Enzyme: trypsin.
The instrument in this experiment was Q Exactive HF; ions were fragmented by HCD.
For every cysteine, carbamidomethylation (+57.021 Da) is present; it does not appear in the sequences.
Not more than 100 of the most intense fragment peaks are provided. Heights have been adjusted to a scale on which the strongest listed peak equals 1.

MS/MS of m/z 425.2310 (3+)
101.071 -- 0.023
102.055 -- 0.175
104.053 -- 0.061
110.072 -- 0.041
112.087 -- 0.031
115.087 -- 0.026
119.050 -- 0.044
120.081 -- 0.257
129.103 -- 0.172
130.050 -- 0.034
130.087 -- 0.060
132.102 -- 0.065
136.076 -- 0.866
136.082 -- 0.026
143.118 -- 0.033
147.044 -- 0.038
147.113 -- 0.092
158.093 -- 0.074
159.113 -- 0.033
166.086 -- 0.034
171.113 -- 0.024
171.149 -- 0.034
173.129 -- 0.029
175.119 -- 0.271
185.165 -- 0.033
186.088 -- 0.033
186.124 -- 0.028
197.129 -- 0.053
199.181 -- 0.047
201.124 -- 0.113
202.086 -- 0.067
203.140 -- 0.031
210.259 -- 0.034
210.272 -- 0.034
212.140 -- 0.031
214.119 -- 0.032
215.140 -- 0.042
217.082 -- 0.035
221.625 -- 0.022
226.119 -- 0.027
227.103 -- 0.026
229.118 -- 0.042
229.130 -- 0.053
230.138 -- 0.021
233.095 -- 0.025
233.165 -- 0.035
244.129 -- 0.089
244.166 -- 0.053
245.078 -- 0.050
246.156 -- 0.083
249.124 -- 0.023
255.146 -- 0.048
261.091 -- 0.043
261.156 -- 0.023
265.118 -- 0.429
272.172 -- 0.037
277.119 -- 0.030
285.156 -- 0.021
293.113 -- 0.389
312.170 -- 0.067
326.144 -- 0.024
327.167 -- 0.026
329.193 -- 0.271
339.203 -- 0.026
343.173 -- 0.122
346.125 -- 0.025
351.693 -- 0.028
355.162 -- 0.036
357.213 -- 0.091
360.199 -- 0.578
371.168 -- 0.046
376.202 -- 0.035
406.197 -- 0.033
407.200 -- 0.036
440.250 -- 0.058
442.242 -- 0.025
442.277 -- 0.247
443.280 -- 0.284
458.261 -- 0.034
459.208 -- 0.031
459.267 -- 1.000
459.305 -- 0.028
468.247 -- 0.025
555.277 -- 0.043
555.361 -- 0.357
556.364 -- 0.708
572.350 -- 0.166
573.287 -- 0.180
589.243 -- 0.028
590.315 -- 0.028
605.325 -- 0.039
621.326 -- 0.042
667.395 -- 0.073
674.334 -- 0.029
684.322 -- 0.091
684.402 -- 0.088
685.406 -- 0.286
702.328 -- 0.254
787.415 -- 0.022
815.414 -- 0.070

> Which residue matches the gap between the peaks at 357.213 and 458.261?
Gap of 101.048 observed, consistent with residue mass 101.048 for threonine (T).

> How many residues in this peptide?
Residues: 11.

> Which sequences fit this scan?
KDLTDEIVNAR [secure]

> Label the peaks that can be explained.
459.267 [y4]; 360.199 [y3]; 175.119 [y1]; 702.328 [b6]; 573.287 [b5]; 102.055 [Imm-E]; 572.350 [y5]; 343.173 [y3-NH3]; 684.322 [b6-H2O]; 357.213 [b3]; 244.129 [b2]; 246.156 [y2]; 158.093 [y1-NH3]; 815.414 [b7]; 440.250 [b4-H2O]; 229.130 [y2-NH3]; 555.277 [b5-H2O]; 458.261 [b4]; 112.087 [Imm-R-NH3]; 459.208 [int. LTDE]; 674.334 [a6]; 226.119 [b2-H2O]; 339.203 [b3-H2O]; 227.103 [b2-NH3]; 442.242 [y4-NH3]; 346.125 [int. TDE]; 787.415 [a7]; 221.625 [y4-NH3(2+)]; 230.138 [y4(2+)]; 285.156 [int. VNA]

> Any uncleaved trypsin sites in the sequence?
missed=1; after K1.

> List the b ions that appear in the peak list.
b2, b3, b4, b5, b6 and b7.